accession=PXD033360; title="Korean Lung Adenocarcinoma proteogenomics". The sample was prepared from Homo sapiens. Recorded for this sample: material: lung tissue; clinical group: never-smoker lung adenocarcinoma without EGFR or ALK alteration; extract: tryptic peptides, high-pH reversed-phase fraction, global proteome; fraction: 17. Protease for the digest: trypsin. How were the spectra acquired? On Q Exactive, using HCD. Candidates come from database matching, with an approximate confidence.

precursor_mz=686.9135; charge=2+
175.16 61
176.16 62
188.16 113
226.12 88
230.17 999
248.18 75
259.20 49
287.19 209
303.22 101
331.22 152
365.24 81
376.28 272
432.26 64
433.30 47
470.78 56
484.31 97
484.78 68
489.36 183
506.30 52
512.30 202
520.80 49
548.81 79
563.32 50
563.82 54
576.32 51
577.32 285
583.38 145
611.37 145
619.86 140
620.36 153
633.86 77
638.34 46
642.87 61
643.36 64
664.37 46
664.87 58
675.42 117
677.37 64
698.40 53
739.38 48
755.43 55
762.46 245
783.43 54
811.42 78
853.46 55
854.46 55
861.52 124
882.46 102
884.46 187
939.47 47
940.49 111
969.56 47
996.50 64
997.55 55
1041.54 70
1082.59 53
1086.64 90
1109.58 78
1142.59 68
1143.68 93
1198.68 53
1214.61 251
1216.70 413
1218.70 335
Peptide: (tmt)-GPQVSGELK(tmt) (0.99)
PTMs: a TMT 6/10/11-plex tag on the N-terminus and a TMT 6/10/11-plex tag on K9
Formula: C55[13C]8H107N13[15N]2O18
Calculated monoisotopic mass: 1371.8128 Da
Error: -0.2 ppm
Matched intensity: 43%
Bond coverage: 7 of 8
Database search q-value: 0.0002
Source protein: Neuroblast differentiation-associated protein AHNAK (AHNAK, Q09666)
Residues: 5426-5434
Residues the ladder does not order: P2-Q3
Annotated peaks: 230.17 whole tag; 259.20 a1; 287.19 b1; 376.28 y1; 484.31 a3; 489.36 y2; 512.30 b3; 583.38 a4; 611.37 b4; 675.42 y4; 698.40 b5; 755.43 b6; 762.46 y5; 861.52 y6; 884.46 b7; 969.56 a8; 997.55 b8; 1086.64 y8